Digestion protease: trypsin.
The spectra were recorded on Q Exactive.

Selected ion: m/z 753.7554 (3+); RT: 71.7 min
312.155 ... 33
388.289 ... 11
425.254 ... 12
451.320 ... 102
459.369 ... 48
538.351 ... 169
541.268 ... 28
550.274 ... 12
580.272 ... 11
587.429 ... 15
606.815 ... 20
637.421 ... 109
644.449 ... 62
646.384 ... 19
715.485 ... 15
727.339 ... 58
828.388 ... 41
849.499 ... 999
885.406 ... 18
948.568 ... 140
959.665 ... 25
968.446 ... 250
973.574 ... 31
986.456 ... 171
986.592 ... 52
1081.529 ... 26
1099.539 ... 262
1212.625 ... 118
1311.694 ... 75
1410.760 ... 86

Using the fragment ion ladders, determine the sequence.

Since the precursor at m/z 753.7554 has charge 3+, its neutral mass is 2258.244 Da.

y ladder from the C-terminus, baseline water + proton = 19.018:
y1 451.320: +432.302 = K(+304.21)
y2 538.351: +87.031 = S
y3 637.421: +99.070 = V
y5 849.499: +212.078 = possibly D + P (order not shown)
y6 948.568: +99.069 = V
Subtracting the last y ion from MH+: 1310.68 = an unassigned stretch

b ions in order from the N-terminus, measured from a proton (1.007):
b2 580.272: +579.265 = possibly C(+57.02) + D, after taking off the terminal +304.21 (order not shown)
b3 727.339: +147.067 = F
b4 828.388: +101.049 = T
b5 885.406: +57.018 = G
b6 986.456: +101.050 = T
b7 1099.539: +113.083 = L/I
b8 1212.625: +113.086 = L/I
b9 1311.694: +99.069 = V
b10 1410.760: +99.066 = V

Combined: <579.265>FTGTLLVV<212.078>VSK(+304.21). These steps give only the mass of each gap. L is written for L/I.

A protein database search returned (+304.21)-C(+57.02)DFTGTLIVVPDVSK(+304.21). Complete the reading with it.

579.265: (+304.21)-C(+57.02)D, 579.265 by calculation
212.078: PD, 212.080 by calculation
Total: 2258.248 Da calculated, 2258.244 Da from the precursor.

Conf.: 0.99
Peak assignments:
312.155 internal-VPD
425.254 y5^2+
451.320 y1
538.351 y2
580.272 b2
637.421 y3
727.339 b3
828.388 b4
849.499 y5
885.406 b5
948.568 y6
968.446 b6-18
986.456 b6
1081.529 b7-18
1099.539 b7
1212.625 b8
1311.694 b9
1410.760 b10